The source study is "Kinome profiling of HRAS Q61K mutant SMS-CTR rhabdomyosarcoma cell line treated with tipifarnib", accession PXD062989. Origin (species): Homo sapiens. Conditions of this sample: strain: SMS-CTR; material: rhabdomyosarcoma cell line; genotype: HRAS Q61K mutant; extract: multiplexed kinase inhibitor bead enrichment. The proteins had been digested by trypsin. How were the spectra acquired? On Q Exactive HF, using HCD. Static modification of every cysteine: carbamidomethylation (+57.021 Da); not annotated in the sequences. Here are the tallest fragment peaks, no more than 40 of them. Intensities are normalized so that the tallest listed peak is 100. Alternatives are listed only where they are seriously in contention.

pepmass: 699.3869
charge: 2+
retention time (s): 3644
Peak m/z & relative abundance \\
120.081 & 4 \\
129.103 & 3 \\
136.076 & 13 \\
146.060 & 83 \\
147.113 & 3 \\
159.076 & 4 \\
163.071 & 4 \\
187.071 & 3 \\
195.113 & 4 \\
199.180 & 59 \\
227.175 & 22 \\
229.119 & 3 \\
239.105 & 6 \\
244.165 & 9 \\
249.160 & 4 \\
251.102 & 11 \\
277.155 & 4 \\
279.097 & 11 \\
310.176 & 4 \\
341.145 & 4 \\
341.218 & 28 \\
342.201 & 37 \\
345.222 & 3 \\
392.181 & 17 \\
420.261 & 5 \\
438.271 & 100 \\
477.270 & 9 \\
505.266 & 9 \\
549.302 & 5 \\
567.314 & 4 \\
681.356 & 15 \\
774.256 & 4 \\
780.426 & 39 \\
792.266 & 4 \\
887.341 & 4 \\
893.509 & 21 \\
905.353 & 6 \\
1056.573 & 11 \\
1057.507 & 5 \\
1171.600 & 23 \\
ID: LLDYIVNEPPPK (secure)
Mods: none; Elemental formula: C66H104N14O19; Intensity explained: 78%; Bond coverage: 10 of 11; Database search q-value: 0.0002; Measured neutral mass: 1396.759 Da; Stretches of unproven order: none
Peak assignments:
m/z 129.103: y1-H2O
m/z 136.076: immonium Y
m/z 147.113: y1
m/z 195.113: int. PP
m/z 199.180: a2
m/z 227.175: b2
m/z 229.119: int. LD
m/z 244.165: y2
m/z 249.160: int. YI-CO
m/z 251.102: int. DY-CO
m/z 277.155: int. YI
m/z 279.097: int. DY
m/z 341.145: int. NEP
m/z 341.218: y3
m/z 342.201: b3
m/z 392.181: int. LDY
m/z 420.261: y4-H2O
m/z 438.271: y4
m/z 477.270: a4
m/z 505.266: b4
m/z 549.302: y5-H2O
m/z 567.314: y5
m/z 681.356: y6
m/z 780.426: y7
m/z 893.509: y8
m/z 1056.573: y9
m/z 1171.600: y10